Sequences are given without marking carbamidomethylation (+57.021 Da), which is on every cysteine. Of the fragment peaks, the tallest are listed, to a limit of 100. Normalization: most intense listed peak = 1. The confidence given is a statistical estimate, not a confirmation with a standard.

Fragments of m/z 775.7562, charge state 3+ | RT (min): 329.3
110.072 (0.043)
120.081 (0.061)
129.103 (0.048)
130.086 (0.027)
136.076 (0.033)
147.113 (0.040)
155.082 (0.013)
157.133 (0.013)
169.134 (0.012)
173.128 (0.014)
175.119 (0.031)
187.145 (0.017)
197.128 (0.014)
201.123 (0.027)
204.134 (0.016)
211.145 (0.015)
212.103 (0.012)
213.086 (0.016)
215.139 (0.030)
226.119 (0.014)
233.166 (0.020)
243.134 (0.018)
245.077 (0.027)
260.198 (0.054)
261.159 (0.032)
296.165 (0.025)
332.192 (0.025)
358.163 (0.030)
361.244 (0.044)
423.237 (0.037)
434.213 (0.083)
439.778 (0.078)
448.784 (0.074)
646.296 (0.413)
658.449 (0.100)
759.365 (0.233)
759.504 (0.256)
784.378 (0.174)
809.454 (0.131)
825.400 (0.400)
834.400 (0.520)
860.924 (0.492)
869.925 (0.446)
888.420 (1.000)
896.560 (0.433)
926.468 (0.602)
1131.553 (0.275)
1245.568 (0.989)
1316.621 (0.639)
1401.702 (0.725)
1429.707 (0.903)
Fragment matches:
| m/z | ion |
|---|---|
| 888.420 | b7 |
| 1245.568 | b10 |
| 1429.707 | b12 |
| 1401.702 | a12 |
| 1316.621 | b11 |
| 926.468 | b16++ |
| 834.400 | b14++ |
| 860.924 | b15-H2O++ |
| 869.925 | b15++ |
| 896.560 | y8 |
| 646.296 | b5 |
| 825.400 | b14-H2O++ |
| 759.504 | y7 |
| 759.365 | b6 |
| 658.449 | y6 |
| 434.213 | b3 |
| 439.778 | y8-H2O++ |
| 448.784 | y8++ |
| 260.198 | y2 |
| 129.103 | y1-H2O |
| 361.244 | y3 |
| 110.072 | immonium H |
| 147.113 | y1 |
| 423.237 | internal-AIHT |
| 136.076 | immonium Y |
| 215.139 | internal-LT |
| 358.163 | internal-DIE |
| 130.086 | y1-NH3 |
| 245.077 | internal-ED |
| 243.134 | internal-IE |
| 187.145 | internal-LT-CO |
| 213.086 | internal-PD |
| 197.128 | internal-LT-H2O |
| 212.103 | internal-NP |
Sequence: RYNPDIELEDAIHTAILTLK (very strong)
Chemical formula: C104H169N27O33
Intensity explained: 91%
Bonds covered: 14 of 19
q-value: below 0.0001
Protein: Proteasome subunit alpha type-2 (BN1205_034070, B9PSG2)
Position in protein: 178-197
Organism: Toxoplasma gondii
Order not shown by the fragments: R1-N3, P4-D5, L8-D10

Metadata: Organisms in this study: Homo sapiens and Toxoplasma gondii RH. The sample: strain: RH AP2XII-1 mAID / AP2XI-2 mAID; material: infected human foreskin fibroblast cells; genotype: AP2XII-1 and AP2XI-2 conditional double knockdown (auxin-inducible degron); treatment: indole-3-acetic acid (AP2 depletion); time: 48 h; medium: DMEM with 10% fetal bovine serum. Digestion: trypsin. The experiment used Q Exactive HF as its mass spectrometer.